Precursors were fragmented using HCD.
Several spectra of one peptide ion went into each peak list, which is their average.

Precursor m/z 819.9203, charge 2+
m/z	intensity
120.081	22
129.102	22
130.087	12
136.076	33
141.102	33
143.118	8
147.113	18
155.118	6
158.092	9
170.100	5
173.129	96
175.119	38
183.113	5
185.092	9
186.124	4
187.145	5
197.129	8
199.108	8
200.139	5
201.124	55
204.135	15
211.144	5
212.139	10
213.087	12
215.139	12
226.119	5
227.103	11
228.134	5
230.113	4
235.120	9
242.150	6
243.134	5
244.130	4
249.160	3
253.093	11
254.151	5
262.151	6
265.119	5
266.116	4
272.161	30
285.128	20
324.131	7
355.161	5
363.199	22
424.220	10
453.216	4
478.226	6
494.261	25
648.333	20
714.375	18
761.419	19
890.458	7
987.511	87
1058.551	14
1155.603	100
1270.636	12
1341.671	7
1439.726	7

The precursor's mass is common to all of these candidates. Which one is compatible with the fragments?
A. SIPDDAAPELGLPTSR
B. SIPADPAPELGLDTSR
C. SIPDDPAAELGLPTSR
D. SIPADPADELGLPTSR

Result: B, SIPADPAPELGLDTSR. Totals of matched b and y ions: 5 for A, 14 for B, 5 for C and 10 for D.

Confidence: very strong
Peak annotations: y1+ 175.119, y2+ 262.151, y3+ 363.199, y4+ 478.226, y6+ 648.333, y7+ 761.419, y8+ 890.458, y9+ 987.511, y9++ 494.261, y10+ 1058.551, y11+ 1155.603, y12+ 1270.636, y13+ 1341.671, b2+ 201.124, y1-NH3+ 158.092, b2-H2O+ 183.113, a2+ 173.129, DP-CO internal 185.092, PE-CO internal 199.108, IP internal 211.144, DP internal 213.087, EL-CO internal 215.139, PE internal 227.103, EL internal 243.134, ADPA internal 355.161